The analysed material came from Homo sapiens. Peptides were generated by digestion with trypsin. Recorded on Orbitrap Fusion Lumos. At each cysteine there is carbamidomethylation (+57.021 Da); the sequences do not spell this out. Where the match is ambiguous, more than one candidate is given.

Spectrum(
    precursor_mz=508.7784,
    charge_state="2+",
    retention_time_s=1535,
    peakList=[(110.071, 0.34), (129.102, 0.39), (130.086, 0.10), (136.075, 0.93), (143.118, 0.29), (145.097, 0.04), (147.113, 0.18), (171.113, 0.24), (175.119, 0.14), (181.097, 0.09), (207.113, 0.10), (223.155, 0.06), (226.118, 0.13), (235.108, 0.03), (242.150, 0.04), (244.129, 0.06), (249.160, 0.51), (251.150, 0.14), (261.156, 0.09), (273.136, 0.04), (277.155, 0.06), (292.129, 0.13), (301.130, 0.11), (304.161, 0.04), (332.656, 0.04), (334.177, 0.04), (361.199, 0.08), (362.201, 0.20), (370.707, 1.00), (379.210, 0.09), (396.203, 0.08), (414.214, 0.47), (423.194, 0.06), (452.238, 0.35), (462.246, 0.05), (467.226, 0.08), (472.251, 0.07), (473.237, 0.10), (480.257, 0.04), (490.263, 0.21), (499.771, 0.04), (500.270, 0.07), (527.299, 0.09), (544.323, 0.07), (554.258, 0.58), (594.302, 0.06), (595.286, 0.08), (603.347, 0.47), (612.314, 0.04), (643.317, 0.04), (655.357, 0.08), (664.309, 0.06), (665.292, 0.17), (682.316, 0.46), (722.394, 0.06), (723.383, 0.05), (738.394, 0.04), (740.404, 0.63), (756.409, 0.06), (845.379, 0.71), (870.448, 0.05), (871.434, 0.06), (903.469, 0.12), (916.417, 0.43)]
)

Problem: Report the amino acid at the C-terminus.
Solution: Lysine (K).

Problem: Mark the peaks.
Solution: {"147.11": "y1 +K", "261.16": "y2 +N", "362.20": "y3 +T", "490.26": "y4 +Q", "603.35": "y5 +L", "740.40": "y6 +H", "370.71": "y6^2+", "903.47": "y7 +Y", "452.24": "y7^2+", "277.16": "b2 +LY", "414.21": "b3 +H", "527.30": "b4 +L", "655.36": "b5 +Q", "756.41": "b6 +T", "870.45": "b7 +N", "129.10": "y1-H2O", "130.09": "y1-NH3", "244.13": "y2-NH3", "472.25": "y4-H2O", "473.24": "y4-NH3", "722.39": "y6-H2O", "723.38": "y6-NH3", "396.20": "b3-H2O", "738.39": "b6-H2O", "249.16": "a2", "499.77": "parent-H2O^2+", "500.27": "parent-NH3^2+", "223.16": "HL-CO internal", "242.15": "LQ internal", "251.15": "HL internal", "273.14": "YH-CO internal", "301.13": "YH internal", "379.21": "HLQ internal", "480.26": "HLQT internal", "110.07": "imm. H", "136.08": "imm. Y"}

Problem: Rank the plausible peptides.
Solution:
1. LYHLQTNK	0.99
Another precursor seems to contribute: VAYQSYER (2+, m/z 508.24): b2 171.11, y1 175.12, y2 304.16, b3 334.18, y3 467.23, y4 554.26, y5 682.32, y6 845.38, y7 916.42